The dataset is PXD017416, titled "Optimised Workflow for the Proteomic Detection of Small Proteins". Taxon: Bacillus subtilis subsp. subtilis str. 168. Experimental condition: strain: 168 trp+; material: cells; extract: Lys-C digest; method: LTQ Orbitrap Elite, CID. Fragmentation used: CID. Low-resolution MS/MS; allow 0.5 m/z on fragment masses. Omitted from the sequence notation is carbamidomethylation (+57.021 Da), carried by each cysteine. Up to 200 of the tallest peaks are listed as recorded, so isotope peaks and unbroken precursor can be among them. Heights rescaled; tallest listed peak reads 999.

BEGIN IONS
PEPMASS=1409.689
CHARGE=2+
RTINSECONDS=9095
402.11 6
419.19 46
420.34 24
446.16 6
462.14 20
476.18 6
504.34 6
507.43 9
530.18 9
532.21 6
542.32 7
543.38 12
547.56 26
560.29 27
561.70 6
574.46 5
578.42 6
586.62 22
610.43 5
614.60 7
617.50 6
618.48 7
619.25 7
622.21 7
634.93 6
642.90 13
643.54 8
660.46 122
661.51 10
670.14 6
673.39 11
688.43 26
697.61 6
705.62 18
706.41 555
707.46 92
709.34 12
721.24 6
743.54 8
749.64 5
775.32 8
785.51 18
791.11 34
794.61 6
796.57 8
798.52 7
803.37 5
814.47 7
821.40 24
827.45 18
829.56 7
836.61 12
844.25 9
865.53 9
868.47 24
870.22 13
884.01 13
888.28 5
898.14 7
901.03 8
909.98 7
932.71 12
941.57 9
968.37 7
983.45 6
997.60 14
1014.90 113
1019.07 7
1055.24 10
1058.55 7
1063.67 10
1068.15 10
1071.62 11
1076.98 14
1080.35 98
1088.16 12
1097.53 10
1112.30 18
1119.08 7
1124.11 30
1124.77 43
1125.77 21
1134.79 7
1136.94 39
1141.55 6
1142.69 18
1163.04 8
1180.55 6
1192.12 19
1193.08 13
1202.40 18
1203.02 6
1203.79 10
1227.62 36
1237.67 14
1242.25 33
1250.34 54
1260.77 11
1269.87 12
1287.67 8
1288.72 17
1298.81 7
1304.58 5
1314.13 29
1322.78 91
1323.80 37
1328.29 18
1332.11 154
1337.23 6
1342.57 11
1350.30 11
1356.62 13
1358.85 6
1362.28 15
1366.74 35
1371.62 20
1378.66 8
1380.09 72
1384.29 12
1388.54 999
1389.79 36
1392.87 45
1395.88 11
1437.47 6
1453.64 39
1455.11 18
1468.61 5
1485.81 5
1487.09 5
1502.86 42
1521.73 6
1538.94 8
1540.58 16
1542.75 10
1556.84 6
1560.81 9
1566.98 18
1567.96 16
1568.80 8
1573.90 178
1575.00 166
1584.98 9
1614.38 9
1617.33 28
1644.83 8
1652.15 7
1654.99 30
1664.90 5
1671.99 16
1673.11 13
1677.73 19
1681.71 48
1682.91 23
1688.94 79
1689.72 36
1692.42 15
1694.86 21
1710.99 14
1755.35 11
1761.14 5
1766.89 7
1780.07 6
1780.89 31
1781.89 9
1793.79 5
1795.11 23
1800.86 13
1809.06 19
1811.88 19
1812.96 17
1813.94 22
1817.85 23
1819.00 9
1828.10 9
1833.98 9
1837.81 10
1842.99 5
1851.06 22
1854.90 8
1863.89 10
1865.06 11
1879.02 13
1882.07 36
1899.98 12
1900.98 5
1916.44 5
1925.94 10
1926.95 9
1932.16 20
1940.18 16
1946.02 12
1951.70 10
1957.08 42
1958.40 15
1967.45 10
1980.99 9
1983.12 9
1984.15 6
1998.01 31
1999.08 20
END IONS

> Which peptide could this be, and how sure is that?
{"(+43.01)-LYVQIMPLEDANTYRFDPFDVTK": "fairly confident, 90%"}

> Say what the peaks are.
419.19 (b3) | 547.56 (b4) | 660.46 (b5) | 661.51 (b5 isotope) | 688.43 (y6-H2O) | 706.41 (y6) | 707.46 (y6 isotope) | 821.40 (y7) | 1014.90 (y17++) | 1080.35 (y18++) | 1124.77 (y9) | 1125.77 (y9 isotope) | 1136.94 (y19++) | 1227.62 (b10-H2O) | 1250.34 (y21++) | 1322.78 (y22-H2O++) | 1332.11 (y22++) | 1388.54 (y11) | 1502.86 (y12) | 1573.90 (y13) | 1575.00 (y13 isotope) | 1688.94 (y14) | 1694.86 (b14) | 1817.85 (y15) | 1819.00 (y15 isotope) | 1851.06 (b15) | 1998.01 (b16) | 1999.08 (b16 isotope)

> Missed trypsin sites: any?
The missed-cleavage count is 1, with no cut after R15.

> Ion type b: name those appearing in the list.
b3, b4, b5, b14, b15 and b16.

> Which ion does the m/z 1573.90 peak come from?
Ion: y13. m/z: 1573.90. Corresponds to the last 13 residues (ANTYRFDPFDVTK), charge 1+.